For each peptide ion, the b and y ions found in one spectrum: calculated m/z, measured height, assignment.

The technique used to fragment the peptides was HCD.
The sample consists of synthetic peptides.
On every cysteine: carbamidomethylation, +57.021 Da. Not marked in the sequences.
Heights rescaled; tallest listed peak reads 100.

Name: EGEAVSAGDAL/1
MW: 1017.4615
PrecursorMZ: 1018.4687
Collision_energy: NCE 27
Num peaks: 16
187.071 8 b2
203.139 5 y2
316.114 19 b3
318.166 3 y3
375.187 8 y4
387.151 55 b4
446.225 13 y5
486.219 53 b5
533.257 100 y6
573.251 26 b6
632.325 24 y7
644.289 30 b7
701.310 19 b8
703.362 5 y8
816.337 37 b9
887.374 39 b10

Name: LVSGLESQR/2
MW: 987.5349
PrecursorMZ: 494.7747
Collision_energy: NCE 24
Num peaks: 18
175.119 1 y1
213.160 32 b2
300.192 4 b3
303.178 1 y2
316.672 1 y5^2
345.182 1 y6^2
357.213 1 b4
388.698 8 y7^2
390.210 5 y3
438.233 3 y8^2
470.297 1 b5
519.252 9 y4
599.340 1 b6
632.336 3 y5
689.358 10 y6
776.390 100 y7
814.430 1 b8
875.458 4 y8

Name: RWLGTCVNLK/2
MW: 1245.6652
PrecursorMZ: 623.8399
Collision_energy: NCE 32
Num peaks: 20
147.113 47 y1
260.197 31 y2
343.188 4 b2
374.240 21 y3
387.689 7 b6^2
437.224 3 b7^2
456.272 14 b3
473.308 3 y4
494.245 5 b8^2
513.293 5 b4
550.787 10 b9^2
614.341 21 b5
633.339 3 y5
774.372 50 b6
791.408 8 y7
873.440 57 b7
904.492 7 y8
987.483 100 b8
1090.571 7 y9
1100.567 23 b9

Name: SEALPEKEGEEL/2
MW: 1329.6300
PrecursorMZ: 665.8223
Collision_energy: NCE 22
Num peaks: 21
132.102 1 y1
217.082 7 b2
261.145 2 y2
288.119 45 b3
401.203 33 b4
465.724 9 y8^2
498.256 1 b5
522.266 5 y9^2
535.754 1 b10^2
557.785 2 y10^2
576.251 1 y5
600.275 9 b11^2
627.298 1 b6
833.389 2 y7
884.436 1 b8
930.441 100 y8
941.457 1 b9
1043.526 5 y9
1070.500 6 b10
1114.563 7 y10
1199.543 3 b11